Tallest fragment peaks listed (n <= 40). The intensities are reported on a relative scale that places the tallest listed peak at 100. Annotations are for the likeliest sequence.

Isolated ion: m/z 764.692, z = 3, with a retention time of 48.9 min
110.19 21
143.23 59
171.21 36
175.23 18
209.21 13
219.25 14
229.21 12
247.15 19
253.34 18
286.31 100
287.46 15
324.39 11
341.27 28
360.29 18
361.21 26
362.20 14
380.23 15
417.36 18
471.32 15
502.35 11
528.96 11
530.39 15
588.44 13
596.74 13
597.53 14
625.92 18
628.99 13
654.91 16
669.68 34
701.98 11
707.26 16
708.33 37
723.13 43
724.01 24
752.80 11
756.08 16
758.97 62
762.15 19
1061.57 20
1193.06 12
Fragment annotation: 110.19 imm. H | 143.23 a(2) | 171.21 b(2) | 175.23 y(1) | 209.21 b(4)++ | 286.31 b(3) | 361.21 y(3) | 417.36 b(4) | 502.35 a(5) | 530.39 b(5) | 596.74 y(11)++ | 625.92 y(17)+++ | 669.68 y(18)+++ | 723.13 y(13)++
Plausible peptides:
- GLDMLVFAHDHVGHGQSEGER isolated at M+1	low, 60%
- GLDMLVFAHDHVGHGQ[Deamidated]SEGER	very low, 10%
- another sequence or form	very low, 30%
Measured neutral mass: 2291.054 Da (M+1 peak)

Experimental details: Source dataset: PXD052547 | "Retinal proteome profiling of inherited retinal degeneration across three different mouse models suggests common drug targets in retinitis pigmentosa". Organism: Mus musculus. Experimental condition: material: retina; genotype: RhoP23H/WT heterozygous; health: retinitis pigmentosa model (autosomal dominant). The proteins were cleaved with trypsin. The mass spectrometer used was Orbitrap Fusion Lumos, with HCD as the fragmentation method. Fragment tolerance: 0.5 m/z.